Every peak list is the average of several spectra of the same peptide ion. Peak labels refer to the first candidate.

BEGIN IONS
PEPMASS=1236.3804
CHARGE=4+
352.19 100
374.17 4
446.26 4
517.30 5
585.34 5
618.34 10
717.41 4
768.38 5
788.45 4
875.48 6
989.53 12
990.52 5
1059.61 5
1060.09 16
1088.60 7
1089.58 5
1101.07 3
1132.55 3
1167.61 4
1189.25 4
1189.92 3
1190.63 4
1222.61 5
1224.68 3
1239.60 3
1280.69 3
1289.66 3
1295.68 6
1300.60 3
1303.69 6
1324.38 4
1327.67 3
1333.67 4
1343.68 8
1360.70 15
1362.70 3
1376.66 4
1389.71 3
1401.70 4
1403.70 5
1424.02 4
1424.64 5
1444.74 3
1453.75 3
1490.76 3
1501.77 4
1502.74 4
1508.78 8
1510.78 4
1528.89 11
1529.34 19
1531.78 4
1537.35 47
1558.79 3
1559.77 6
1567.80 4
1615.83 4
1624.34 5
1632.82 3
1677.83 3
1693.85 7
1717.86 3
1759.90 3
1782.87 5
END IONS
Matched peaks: 446.26: y4+, 517.30: y5+, 618.34: y6+, 717.41: y7+, 788.45: y8+, 875.48: y9+, 989.53: y10+, 1088.60: y11+, 1303.69: y13+, 1360.70: y14+, 1693.85: y16+, 1167.61: b11+, 1280.69: b12+, 1295.68: b24++, 1403.70: b26++, 1343.68: y14-NH3+, 1490.76: y15-NH3+, 1559.77: b29-H2O++, 1782.87: b32-H2O++, 990.52: y10+ 13C
Best match: LDPVTLEVTQAIHN(+0.98)DLKPFGATIN(+0.98)N(+0.98)TTQTLWFGNTVNSAVTAIDAK (0.60); or LDPVTLEVTQAIHNDLKPFGATIN(+0.98)N(+0.98)TTQTLWFGNTVN(+0.98)SAVTAIDAK (0.10); or LDPVTLEVTQAIHN(+0.98)DLKPFGATIN(+0.98)NTTQTLWFGNTVN(+0.98)SAVTAIDAK (0.05); or something else (0.25)
The site of the modification is ambiguous.

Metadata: Sample: Escherichia coli. Spectra were acquired by HCD fragmentation.